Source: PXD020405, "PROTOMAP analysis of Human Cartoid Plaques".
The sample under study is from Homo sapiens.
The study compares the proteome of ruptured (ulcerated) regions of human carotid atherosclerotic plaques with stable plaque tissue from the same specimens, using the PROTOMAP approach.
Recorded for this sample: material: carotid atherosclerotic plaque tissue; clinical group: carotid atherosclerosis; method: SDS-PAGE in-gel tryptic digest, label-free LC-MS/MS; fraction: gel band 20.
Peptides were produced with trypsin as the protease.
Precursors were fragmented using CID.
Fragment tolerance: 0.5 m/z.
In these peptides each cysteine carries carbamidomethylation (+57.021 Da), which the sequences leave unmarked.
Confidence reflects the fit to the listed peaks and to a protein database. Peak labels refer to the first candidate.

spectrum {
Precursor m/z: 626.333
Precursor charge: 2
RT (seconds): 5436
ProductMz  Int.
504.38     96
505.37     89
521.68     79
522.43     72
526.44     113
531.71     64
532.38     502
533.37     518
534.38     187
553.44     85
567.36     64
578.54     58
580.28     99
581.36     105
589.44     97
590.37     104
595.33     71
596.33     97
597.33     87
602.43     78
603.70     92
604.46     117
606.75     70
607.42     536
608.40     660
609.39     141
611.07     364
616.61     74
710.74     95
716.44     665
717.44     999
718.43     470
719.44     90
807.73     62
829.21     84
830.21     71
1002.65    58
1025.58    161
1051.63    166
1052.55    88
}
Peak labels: -
What it could be: not identified
Measured neutral mass: 1250.651 Da